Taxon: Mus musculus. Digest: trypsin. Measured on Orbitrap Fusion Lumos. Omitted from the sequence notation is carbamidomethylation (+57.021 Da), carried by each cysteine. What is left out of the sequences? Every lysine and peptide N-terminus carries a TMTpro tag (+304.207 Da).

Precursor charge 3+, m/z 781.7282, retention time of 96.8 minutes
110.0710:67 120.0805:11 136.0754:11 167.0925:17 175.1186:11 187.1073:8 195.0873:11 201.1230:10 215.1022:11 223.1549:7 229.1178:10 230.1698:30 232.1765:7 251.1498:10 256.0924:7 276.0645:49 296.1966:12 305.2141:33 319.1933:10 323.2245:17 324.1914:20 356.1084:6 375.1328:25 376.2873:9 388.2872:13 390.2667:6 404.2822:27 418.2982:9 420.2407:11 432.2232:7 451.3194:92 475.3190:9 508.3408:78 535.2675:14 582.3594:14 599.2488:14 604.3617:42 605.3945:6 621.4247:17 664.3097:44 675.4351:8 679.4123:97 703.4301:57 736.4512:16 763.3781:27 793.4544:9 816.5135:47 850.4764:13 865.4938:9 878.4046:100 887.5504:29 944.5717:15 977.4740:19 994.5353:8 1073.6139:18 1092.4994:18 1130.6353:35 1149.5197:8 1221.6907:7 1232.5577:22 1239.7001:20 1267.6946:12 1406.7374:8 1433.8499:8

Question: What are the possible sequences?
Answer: DDEVDVDGTVEEDLGK [0.99]

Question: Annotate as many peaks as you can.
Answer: y1 +K (451.3194) | y2 +G (508.3408) | y3 +L (621.4247) | y4 +D (736.4512) | y5 +E (865.4938) | y6 +E (994.5353) | b1 +D (420.2407) | b2 +D (535.2675) | b3 +E (664.3097) | b4 +V (763.3781) | b5 +D (878.4046) | b6 +V (977.4740) | b7 +D (1092.4994) | b8 +G (1149.5197) | b9-H2O (1232.5577) | tag ion (305.2141)